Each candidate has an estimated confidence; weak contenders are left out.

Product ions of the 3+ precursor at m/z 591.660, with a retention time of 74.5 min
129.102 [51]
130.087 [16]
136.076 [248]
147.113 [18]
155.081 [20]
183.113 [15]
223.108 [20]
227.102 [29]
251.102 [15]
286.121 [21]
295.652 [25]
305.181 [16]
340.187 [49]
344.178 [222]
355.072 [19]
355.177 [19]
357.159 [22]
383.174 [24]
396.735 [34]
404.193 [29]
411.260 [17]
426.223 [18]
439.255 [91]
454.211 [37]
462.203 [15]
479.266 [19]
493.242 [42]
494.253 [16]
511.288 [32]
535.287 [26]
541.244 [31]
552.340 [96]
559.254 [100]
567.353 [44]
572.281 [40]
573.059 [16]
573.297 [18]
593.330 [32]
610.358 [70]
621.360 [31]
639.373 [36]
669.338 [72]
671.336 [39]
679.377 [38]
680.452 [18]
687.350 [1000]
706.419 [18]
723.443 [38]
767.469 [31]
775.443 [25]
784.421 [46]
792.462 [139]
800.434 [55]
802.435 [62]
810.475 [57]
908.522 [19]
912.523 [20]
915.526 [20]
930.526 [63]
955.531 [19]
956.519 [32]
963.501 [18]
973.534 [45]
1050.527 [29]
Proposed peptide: [Carbamyl]-KPELVISYLPPGMASK, confident, 99%
Molecular formula: C81H133N19O23S | Theoretical neutral mass: 1771.9542 Da | Matched intensity: 80% | Bond coverage: 10 of 15 | Species: Homo sapiens | Precursor neutral mass: 1771.958 Da | Residues the ladder does not order: K1-L4, G12-M13, A14-S15
Fragment ions: 687.35 is y7, 136.08 is imm. Y, 344.18 is y7²⁺, 792.46 is b7-H2O, 552.34 is int. PELVI, 439.26 is int. PELV, 669.34 is y7-H2O, 610.36 is b5, 810.48 is b7, 800.43 is y8, 129.10 is y1-H2O, 340.19 is int. PEL, 973.53 is b8, 493.24 is y5, 572.28 is y6-H2O, 679.38 is y13-H2O²⁺, 723.44 is b6, 454.21 is int. PPGMA, 639.37 is int. PELVIS, 396.74 is b7-H2O²⁺, 593.33 is b5-NH3, 511.29 is b4, 956.52 is b8-NH3, 541.24 is int. PPGMAS, 227.10 is int. PE, 1050.53 is y10, 295.65 is y6²⁺, 383.17 is int. PPGM, 357.16 is int. PGMA, 286.12 is int. PGM, 223.11 is int. SY-CO, 155.08 is int. PG, 955.53 is b8-H2O, 963.50 is y9, 706.42 is b6-NH3, 147.11 is y1, 305.18 is y3, 130.09 is y1-NH3, 251.10 is int. SY

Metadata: The analysed material came from Homo sapiens. The sample: strain: U2OS; treatment: untreated; time: 0 h; extract: His10-SUMO-2 conjugate purification (denaturing). Protease: trypsin. Fragmentation was carried out by HCD.